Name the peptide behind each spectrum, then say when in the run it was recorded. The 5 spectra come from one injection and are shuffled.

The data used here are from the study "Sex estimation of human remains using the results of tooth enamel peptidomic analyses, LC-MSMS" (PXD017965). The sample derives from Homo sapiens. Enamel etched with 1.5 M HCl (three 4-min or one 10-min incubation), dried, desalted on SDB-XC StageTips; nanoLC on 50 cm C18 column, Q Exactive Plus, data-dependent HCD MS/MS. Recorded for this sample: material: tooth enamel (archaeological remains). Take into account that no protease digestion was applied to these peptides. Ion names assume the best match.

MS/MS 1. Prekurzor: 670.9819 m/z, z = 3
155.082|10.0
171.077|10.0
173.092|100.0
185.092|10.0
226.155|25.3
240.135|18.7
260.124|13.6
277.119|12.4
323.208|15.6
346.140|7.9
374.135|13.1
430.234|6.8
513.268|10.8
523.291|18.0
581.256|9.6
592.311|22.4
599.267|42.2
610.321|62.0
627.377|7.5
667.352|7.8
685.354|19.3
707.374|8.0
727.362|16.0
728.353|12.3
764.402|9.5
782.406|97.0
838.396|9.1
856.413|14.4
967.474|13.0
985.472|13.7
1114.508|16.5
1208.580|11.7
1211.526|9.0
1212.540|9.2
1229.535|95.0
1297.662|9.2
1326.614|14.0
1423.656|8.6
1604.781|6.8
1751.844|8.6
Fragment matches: {"y2-H2O": 155.082, "y2": 173.092, "internal SP": 185.092, "internal KP": 226.155, "y3": 260.124, "internal FE": 277.119, "internal PPK": 323.208, "a3": 346.140, "b3": 374.135, "internal PKAES": 513.268, "internal PPKAE": 523.291, "internal PKEED": 599.267, "internal PPKAES": 610.321, "y7": 685.354, "y8-H2O": 764.402, "y8": 782.406, "b7": 856.413, "b8": 985.472, "b9": 1114.508, "b10-H2O": 1211.526, "b10": 1229.535}
Peptide matches:
1. (pyro)-QDFEKPKEEDPPKAESPG, probability 99%
Elution time: 35.3 minutes

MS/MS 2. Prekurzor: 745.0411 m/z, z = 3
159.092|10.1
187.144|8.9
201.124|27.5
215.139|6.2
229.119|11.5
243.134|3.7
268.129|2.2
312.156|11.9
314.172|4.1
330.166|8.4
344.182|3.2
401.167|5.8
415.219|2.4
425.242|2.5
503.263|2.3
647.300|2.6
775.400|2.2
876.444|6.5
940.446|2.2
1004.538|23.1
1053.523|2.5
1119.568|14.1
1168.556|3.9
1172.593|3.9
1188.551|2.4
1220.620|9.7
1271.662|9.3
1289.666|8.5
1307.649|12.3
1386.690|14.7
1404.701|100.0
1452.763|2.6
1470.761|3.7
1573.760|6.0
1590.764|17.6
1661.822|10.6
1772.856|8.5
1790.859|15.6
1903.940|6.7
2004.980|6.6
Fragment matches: {"imm(W)": 159.092, "internal LT-CO": 187.144, "a2": 201.124, "internal LT": 215.139, "b2": 229.119, "internal LE": 243.134, "b3-H2O": 312.156, "internal LEA": 314.172, "b3": 330.166, "internal TLE": 344.182, "internal PSTD": 401.167, "internal TLEA": 415.219, "b4-H2O": 425.242, "y5": 647.300, "y6": 775.400, "y7": 876.444, "y8": 1004.538, "y9": 1119.568, "y10": 1220.620, "y11": 1307.649, "y12-H2O": 1386.690, "y12": 1404.701, "y13-NH3": 1573.760, "y13": 1590.764, "y14": 1661.822, "y15-H2O": 1772.856, "y15": 1790.859, "y16": 1903.940, "y17": 2004.980}
Peptide matches:
1. DLTLEAWPSTDKTKREEVD, probability 99%
Elution time: 54.6 minutes

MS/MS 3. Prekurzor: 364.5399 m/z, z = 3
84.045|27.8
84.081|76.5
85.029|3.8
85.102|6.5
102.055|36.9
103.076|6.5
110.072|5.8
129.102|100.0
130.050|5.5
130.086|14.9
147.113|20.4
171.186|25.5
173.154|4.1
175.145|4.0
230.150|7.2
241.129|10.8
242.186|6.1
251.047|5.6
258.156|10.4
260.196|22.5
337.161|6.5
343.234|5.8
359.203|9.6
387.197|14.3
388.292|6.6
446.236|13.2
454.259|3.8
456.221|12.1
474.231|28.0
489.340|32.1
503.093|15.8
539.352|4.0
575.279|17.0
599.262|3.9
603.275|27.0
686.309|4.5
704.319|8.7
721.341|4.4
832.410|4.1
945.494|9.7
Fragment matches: {"imm(E-H2O)": 84.045, "imm(K-NH3)": 84.081, "imm(E)": 102.055, "y1-H2O": 129.102, "y1-NH3": 130.086, "y1": 147.113, "b2-NH3": 241.129, "y2-H2O": 242.186, "b2": 258.156, "y2": 260.196, "internal TKL": 343.234, "a3": 359.203, "b3": 387.197, "y3": 388.292, "a4": 446.236, "b4-H2O": 456.221, "b4": 474.231, "y4": 489.340, "a5": 575.279, "b5": 603.275, "b6-H2O": 686.309, "b6": 704.319, "b7": 832.410, "b8": 945.494}
Peptide matches:
1. TRESETKLK, probability 99%
Elution time: 19.5 minutes

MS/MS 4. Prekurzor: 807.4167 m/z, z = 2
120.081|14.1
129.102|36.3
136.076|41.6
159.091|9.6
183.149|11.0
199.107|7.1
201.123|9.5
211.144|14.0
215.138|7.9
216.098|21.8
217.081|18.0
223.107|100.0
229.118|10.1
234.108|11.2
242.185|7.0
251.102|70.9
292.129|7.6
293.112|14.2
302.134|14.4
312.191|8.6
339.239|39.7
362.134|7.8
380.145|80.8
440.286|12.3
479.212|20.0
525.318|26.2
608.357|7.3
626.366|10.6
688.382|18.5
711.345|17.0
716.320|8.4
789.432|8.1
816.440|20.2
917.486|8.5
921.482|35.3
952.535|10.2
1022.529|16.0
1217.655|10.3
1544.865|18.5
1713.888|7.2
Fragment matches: {"imm(Y)": 136.076, "imm(W)": 159.091, "internal PL-CO": 183.149, "internal TP": 199.107, "internal EV-CO": 201.123, "internal PL": 211.144, "internal LT": 215.138, "y2-H2O": 216.098, "y2-NH3": 217.081, "a2": 223.107, "internal EV": 229.118, "y2": 234.108, "internal LK": 242.185, "b2": 251.102, "internal YQ": 292.129, "internal YE": 293.112, "internal LTP": 312.191, "internal PLK": 339.239, "b3-H2O": 362.134, "b3": 380.145, "internal TPLK": 440.286, "b4": 479.212, "internal PLKW": 525.318, "internal PLKWY": 688.382, "y5": 711.345, "internal PLKWYQ": 816.440, "y7": 921.482, "y8": 1022.529, "b10": 1217.655}
Peptide matches:
1. SYEVLTPLKWYQS, probability 99%
Elution time: 68.0 minutes

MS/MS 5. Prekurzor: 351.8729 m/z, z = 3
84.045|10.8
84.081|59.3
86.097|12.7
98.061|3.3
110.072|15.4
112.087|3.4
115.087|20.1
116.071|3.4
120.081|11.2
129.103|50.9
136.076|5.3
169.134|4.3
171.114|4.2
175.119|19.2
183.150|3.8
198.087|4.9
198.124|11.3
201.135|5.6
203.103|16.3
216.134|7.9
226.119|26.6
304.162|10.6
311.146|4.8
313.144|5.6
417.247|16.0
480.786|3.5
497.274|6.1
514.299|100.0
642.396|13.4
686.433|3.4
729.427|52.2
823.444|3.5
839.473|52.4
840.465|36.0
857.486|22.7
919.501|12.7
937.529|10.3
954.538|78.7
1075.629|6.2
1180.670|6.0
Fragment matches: {"imm(E-H2O)": 84.045, "imm(K-NH3)": 84.081, "imm(L/I)": 86.097, "imm(R-NH3)": 112.087, "a2": 169.134, "y1": 175.119, "internal PQ-CO": 198.124, "internal SK": 216.134, "internal PQ": 226.119, "y2": 304.162, "y3": 417.247, "y4-NH3": 497.274, "y4": 514.299, "y5": 642.396, "y6": 729.427, "y7-H2O": 839.473, "y7-NH3": 840.465, "y7": 857.486, "y8": 954.538}
Peptide matches:
1. VPQSKPLER, probability 99%
Elution time: 22.8 minutes